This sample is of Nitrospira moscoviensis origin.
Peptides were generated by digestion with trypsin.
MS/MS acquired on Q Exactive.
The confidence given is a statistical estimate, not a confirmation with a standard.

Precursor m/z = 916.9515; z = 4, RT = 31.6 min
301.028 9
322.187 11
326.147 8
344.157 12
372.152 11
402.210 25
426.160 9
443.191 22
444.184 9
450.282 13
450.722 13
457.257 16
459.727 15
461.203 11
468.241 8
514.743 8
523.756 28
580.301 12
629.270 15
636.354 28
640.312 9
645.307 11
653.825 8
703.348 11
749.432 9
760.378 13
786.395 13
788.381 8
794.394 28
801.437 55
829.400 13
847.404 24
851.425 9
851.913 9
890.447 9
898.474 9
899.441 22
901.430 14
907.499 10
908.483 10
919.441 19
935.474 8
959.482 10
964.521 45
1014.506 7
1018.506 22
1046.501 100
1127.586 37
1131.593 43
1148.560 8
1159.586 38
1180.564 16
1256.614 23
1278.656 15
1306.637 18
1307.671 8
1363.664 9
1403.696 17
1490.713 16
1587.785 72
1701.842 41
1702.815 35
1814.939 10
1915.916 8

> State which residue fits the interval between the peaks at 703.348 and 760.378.
With a residue mass of 57.021, glycine (G) matches the gap of 57.030.

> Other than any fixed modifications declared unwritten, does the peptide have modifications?
No modification to report.

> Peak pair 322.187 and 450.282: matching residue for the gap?
The spacing of 128.095 matches lysine (K), whose residue mass is 128.095.

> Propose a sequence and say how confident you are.
SGTRPGFGSAQIFGGSNQTINPSFEYGGTIGEKFR, 0.99

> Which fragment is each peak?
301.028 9 ?
322.187 11 y2+
326.147 8 int. NQT-H2O
344.157 12 int. NQT
372.152 11 ?
402.210 25 b4+
426.160 9 ?
443.191 22 ?
444.184 9 ?
450.282 13 y3+
450.722 13 b10-H2O++
457.257 16 ?
459.727 15 b10++
461.203 11 int. PSFE
468.241 8 ?
514.743 8 b11-H2O++
523.756 28 b11++
580.301 12 b12++
629.270 15 ?
636.354 28 y5+
640.312 9 ?
645.307 11 b13-NH3++
653.825 8 b13++
703.348 11 b7+
749.432 9 y6+
760.378 13 b8+
786.395 13 ?
788.381 8 ?
794.394 28 y14++
801.437 55 ?
829.400 13 b9-H2O+
847.404 24 b9+
851.425 9 y15++
851.913 9 ?
890.447 9 ?
898.474 9 ?
899.441 22 y16-NH3++
901.430 14 b10-NH3+
907.499 10 y8+
908.483 10 ?
919.441 19 ?
935.474 8 ?
959.482 10 ?
964.521 45 y9+
1014.506 7 ?
1018.506 22 a11+
1046.501 100 b11+
1127.586 37 y10+
1131.593 43 a12+
1148.560 8 ?
1159.586 38 b12+
1180.564 16 ?
1256.614 23 y11+
1278.656 15 a13+
1306.637 18 b13+
1307.671 8 ?
1363.664 9 b14+
1403.696 17 y12+
1490.713 16 y13+
1587.785 72 y14+
1701.842 41 y15+
1702.815 35 ?
1814.939 10 y16+
1915.916 8 ?

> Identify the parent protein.
Putative TonB-dependent siderophore receptor (NITMOv2_3447, A0A0K2GG49), residues 244 to 278.

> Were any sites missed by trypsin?
The number of missed sites is 1: after K33.

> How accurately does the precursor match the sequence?
The calculated m/z comes out at 916.9499, for an error of +1.7 ppm.

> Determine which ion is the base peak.
The signal at m/z 1046.501 corresponds to b11+, namely the first 11 residues (SGTRPGFGSAQ), charge 1+.